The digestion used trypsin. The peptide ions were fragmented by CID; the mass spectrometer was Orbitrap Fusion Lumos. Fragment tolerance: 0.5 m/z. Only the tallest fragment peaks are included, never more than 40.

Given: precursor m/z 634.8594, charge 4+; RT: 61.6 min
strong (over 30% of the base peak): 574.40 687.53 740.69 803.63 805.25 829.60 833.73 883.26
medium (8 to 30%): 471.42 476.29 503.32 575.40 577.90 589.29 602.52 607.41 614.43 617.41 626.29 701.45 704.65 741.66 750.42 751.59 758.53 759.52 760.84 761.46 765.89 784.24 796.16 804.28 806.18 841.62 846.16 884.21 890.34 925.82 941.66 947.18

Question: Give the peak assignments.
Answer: 503.32 y4; 574.40 y5; 687.53 y6; 758.53 y7; 740.69 y14++; 805.25 y15++; 883.26 y17++; 947.18 y19++; 803.63 y24+++; 701.45 b7; 829.60 b9; 784.24 b16++; 833.73 b17++; 925.82 b19++; 759.52 y7 isotope

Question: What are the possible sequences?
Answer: KIAIFAGAGVEGAHDEVLALADKLK
Confidence: confident

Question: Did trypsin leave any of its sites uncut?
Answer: 2, C-terminal to K1 and K23.